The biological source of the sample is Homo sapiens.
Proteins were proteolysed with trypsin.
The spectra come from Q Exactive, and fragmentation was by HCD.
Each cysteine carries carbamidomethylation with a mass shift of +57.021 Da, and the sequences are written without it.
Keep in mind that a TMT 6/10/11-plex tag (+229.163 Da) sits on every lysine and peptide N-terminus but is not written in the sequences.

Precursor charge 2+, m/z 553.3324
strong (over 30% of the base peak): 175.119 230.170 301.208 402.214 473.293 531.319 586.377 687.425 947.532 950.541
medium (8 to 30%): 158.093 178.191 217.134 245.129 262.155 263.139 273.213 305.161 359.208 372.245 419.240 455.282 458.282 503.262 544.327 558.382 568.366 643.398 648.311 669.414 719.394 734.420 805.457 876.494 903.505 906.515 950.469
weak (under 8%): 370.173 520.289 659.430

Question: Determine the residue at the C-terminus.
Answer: Arginine (R)

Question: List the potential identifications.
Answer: AATITPFR - 99%

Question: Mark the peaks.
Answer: y1-NH3 at 158.093, y1 at 175.119, internal PF-CO at 217.134, tag ion at 230.170, internal PF at 245.129, a1 at 273.213, b1 at 301.208, y2-NH3 at 305.161, b2 at 372.245, y3-NH3 at 402.214, y3 at 419.240, b3-H2O at 455.282, b3 at 473.293, y4-NH3 at 503.262, y4 at 520.289, parent-H2O++ at 544.327, a4 at 558.382, b4-H2O at 568.366, b4 at 586.377, a5 at 659.430, b5-H2O at 669.414, b5 at 687.425, y6 at 734.420, y7 at 805.457